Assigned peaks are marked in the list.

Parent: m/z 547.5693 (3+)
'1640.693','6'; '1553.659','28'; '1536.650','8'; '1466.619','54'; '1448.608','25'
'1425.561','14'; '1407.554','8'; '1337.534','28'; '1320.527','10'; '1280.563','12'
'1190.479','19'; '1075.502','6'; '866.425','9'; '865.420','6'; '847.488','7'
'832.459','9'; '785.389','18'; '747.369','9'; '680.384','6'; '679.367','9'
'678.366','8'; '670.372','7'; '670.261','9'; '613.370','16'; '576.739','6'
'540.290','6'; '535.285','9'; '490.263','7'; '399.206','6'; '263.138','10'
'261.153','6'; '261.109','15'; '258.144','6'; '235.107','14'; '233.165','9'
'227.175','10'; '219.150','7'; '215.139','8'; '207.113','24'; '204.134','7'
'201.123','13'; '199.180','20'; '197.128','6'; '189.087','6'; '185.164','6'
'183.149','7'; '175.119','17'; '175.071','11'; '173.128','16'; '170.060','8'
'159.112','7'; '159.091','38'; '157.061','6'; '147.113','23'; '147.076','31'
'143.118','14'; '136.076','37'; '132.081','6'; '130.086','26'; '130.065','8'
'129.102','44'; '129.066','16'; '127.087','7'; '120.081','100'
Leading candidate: unknown

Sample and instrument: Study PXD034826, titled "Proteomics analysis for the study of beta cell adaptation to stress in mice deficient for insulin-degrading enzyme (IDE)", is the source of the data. Organism of origin: Mus musculus. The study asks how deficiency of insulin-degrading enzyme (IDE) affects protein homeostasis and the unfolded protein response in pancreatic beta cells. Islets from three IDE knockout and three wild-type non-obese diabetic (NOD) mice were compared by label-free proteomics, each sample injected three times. The digestion used trypsin. Spectrometer: timsTOF. The software merged each recognised isotope cluster into one peak at charge 1.